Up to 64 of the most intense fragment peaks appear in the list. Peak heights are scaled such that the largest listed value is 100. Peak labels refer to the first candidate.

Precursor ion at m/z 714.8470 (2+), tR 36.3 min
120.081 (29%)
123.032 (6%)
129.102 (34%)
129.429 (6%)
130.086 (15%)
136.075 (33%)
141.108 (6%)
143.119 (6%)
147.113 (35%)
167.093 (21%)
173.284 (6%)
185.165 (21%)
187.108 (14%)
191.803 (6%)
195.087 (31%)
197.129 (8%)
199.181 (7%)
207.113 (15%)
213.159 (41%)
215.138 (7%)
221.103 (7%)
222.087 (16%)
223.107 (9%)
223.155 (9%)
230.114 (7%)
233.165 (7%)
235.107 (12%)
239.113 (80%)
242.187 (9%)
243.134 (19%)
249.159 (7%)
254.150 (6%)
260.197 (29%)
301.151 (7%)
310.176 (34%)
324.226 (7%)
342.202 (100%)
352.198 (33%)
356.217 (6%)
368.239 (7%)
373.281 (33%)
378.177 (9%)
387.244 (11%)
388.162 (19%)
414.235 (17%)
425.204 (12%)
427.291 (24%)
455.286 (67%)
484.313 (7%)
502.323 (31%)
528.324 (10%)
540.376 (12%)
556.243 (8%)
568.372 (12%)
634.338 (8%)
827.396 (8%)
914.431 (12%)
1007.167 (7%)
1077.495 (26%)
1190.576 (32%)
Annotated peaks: 129.102 is y1-18 | 130.086 is y1-17 | 136.075 is imm. Y | 147.113 is y1 | 221.103 is b2-18 | 239.113 is b2 | 310.176 is y2 | 352.198 is b3 | 425.204 is y3 | 556.243 is y4 | 827.396 is y7 | 914.431 is y8 | 1077.495 is y9 | 1190.576 is y10
Peptide call: THIYSGTLMDYK - almost certain, 99%
PTMs: none
Calculated monoisotopic mass: 1427.6755 Da
Matched intensity: 33%
Cleavages seen: 8 of 11
From protein: Tyrosine-protein kinase JAK1 (JAK1, P23458)
Residues: 595-606
Protein's organism: Homo sapiens
Order not fixed by the main ion series: T1-H2, G6-L8

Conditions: The sample originates from Homo sapiens. Digestion was done with trypsin. Mass spectrometer Q Exactive HF, fragmentation HCD.